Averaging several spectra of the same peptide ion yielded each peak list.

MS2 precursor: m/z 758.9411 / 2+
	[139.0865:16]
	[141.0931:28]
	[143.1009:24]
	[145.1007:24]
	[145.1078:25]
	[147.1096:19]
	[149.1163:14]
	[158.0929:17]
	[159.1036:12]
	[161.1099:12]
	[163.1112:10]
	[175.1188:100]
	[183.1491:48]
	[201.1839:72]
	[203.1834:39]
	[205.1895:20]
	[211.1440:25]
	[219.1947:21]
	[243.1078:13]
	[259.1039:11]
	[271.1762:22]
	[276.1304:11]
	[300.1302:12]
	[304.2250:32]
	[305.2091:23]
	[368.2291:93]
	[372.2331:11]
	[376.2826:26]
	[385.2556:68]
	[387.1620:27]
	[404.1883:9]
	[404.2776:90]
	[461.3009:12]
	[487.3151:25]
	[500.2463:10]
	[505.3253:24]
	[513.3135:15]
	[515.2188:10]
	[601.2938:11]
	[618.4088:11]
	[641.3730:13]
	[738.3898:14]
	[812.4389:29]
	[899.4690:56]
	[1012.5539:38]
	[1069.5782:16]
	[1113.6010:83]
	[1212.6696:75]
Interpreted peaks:
y1 +R: 175.1188
y3 +PI: 385.2556
y4 +Q: 513.3135
y5 +Q: 641.3730
y7 +GN: 812.4389
y8 +S: 899.4690
y9 +L: 1012.5539
y10 +T: 1113.6010
b1 +[iTRAQ8plex]-V: 404.2776
b2 +T: 505.3253
b3 +L: 618.4088
y1-17: 158.0929
y2-17: 271.1762
y3-17: 368.2291
y6-17: 738.3898
b2-18: 487.3151
a1: 376.2826
internal PI-28: 183.1491
internal PI: 211.1440
internal NQ: 243.1078
internal SGN: 259.1039
internal GNQ: 300.1302
internal SGNQ: 387.1620
cleaved tag: 305.2091
Best match: [iTRAQ8plex]-VTLSGNQQPIR
Certainty: 0.99
Formula: C58[13C]7H113N20[15N]O20; Matched intensity: 62%; Bonds covered: 8 of 10; Order taken from the database: G5-N6, P9-I10

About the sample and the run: This sample is of Arabidopsis thaliana origin. These are HCD spectra.